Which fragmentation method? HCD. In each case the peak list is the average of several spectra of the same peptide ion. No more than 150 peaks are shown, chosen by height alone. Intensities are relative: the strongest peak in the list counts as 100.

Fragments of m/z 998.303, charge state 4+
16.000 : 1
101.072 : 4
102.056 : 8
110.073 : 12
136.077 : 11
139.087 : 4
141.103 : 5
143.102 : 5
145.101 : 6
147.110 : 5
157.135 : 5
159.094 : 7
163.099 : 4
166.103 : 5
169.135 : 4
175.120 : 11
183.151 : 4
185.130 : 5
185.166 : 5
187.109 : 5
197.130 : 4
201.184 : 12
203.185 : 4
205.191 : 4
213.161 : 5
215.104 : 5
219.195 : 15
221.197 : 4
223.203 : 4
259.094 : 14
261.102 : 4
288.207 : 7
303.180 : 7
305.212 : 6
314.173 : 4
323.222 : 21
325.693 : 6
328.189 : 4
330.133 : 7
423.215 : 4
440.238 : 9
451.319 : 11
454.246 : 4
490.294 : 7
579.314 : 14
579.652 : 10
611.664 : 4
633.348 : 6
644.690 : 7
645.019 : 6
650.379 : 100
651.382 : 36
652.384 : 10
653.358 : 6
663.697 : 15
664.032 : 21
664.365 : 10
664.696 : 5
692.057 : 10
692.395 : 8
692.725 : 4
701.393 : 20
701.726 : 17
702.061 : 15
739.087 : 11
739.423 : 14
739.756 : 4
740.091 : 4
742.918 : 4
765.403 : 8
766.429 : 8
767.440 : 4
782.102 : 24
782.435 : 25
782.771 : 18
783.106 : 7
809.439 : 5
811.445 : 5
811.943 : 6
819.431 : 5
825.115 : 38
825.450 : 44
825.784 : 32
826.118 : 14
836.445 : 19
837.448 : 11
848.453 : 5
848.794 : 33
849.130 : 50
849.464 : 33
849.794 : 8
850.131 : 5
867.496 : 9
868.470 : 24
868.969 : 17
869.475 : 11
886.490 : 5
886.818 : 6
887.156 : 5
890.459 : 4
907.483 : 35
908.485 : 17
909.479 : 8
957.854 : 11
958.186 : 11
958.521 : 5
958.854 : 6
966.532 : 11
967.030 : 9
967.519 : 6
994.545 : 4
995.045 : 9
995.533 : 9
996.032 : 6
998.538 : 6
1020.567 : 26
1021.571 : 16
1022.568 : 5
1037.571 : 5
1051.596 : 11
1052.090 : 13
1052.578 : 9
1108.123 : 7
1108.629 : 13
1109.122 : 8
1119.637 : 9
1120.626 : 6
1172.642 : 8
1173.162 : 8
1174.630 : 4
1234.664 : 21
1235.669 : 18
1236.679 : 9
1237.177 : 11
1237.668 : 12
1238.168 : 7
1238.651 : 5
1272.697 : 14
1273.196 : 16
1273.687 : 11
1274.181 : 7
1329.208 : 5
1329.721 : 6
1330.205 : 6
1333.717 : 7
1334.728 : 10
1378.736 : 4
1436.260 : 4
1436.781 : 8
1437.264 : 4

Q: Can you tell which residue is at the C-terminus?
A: R, arginine.

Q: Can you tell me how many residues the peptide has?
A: The peptide is 31 residues long.

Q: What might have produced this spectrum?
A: [iTRAQ8plex]-GQYLTPSK[iTRAQ8plex]HN[Deamidated]PVGLLEEALVDVIAADPIHQR
P(correct): 99%

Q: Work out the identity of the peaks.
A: 101.072 (imm(Q)) | 102.056 (imm(E)) | 110.073 (imm(H)) | 136.077 (imm(Y)) | 157.135 (internal AL-CO) | 169.135 (internal PV-CO) | 175.120 (y1) | 185.130 (internal AL) | 185.166 (internal LV-CO) | 187.109 (internal VD-CO) | 197.130 (internal PV) | 213.161 (internal LV) | 215.104 (internal VD) | 259.094 (internal EE) | 303.180 (y2) | 305.212 (whole tag) | 314.173 (internal EAL) | 325.693 (y5++) | 328.189 (internal LVD) | 423.215 (y3-NH3) | 440.238 (y3) | 454.246 (y8++) | 490.294 (b2) | 579.314 (b10+++) | 579.652 (b10+++ iso1) | 611.664 (b11+++) | 633.348 (y5-NH3) | 644.690 (b12+++) | 645.019 (b12+++ iso1) | 650.379 (y5) | 651.382 (y5 iso1) | 652.384 (y5 iso2) | 653.358 (b3) | 663.697 (b13+++) | 664.032 (b13+++ iso1) | 664.365 (b13+++ iso2) | 664.696 (b13+++ iso3) | 701.393 (b14+++) | 701.726 (b14+++ iso1) | 702.061 (b14+++ iso2) | 739.087 (b15+++) | 739.423 (b15+++ iso1) | 739.756 (b15+++ iso2) | 740.091 (b15+++ iso3) | 765.403 (y6) | 766.429 (b4) | 767.440 (b4 iso1) | 782.102 (b16+++) | 782.435 (internal K[iTRAQ8plex]HN[Deamidated]P) | 819.431 (y7-NH3) | 825.115 (b17+++) | 825.450 (b17+++ iso1) | 825.784 (b17+++ iso2) | 826.118 (b17+++ iso3) | 836.445 (y7) | 837.448 (y7 iso1) | 848.794 (b18+++) | 849.130 (b18+++ iso1) | 849.464 (b18+++ iso2) | 849.794 (b18+++ iso3) | 867.496 (b5) | 868.470 (b10++) | 868.969 (b10++ iso1) | 869.475 (internal PSK[iTRAQ8plex]HN[Deamidated]) | 886.490 (b19+++) | 886.818 (b19+++ iso1) | 887.156 (b19+++ iso2) | 890.459 (y8-NH3) | 907.483 (y8) | 908.485 (y8 iso1) | 909.479 (y8 iso2) | 957.854 (b21+++) | 958.186 (b21+++ iso1) | 958.521 (b21+++ iso2) | 958.854 (b21+++ iso3) | 966.532 (b12++) | 967.030 (b12++ iso1) | 967.519 (b12++ iso2) | 995.045 (b13++) | 995.533 (b13++ iso1) | 996.032 (b13++ iso2) | 1020.567 (y9) | 1021.571 (y9 iso1) | 1022.568 (y9 iso2) | 1051.596 (b7) | 1108.123 (b15++) | 1108.629 (b15++ iso1) | 1109.122 (b15++ iso2) | 1119.637 (y10) | 1120.626 (y10 iso1) | 1172.642 (b16++) | 1173.162 (b16++ iso1) | 1234.664 (y11) | 1235.669 (y11 iso1) | 1236.679 (y11 iso2) | 1237.668 (y11 iso3) | 1272.697 (b18++) | 1273.196 (b18++ iso1) | 1273.687 (b18++ iso2) | 1274.181 (b18++ iso3) | 1329.208 (b19++) | 1329.721 (b19++ iso1) | 1330.205 (b19++ iso2) | 1333.717 (y12) | 1334.728 (y12 iso1) | 1378.736 (b20++) | 1436.260 (b21++) | 1436.781 (b21++ iso1) | 1437.264 (b21++ iso2)

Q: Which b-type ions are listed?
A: b2, b3, b4, b5, b7, b10, b11, b12, b13, b14, b15, b16, b17, b18, b19, b20 and b21.

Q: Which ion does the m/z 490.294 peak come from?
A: Peak at m/z 490.294, assigned b2: the first 2 residues (GQ), charge 1+.

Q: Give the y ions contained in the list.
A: y1, y2, y3, y5, y6, y7, y8, y9, y10, y11 and y12.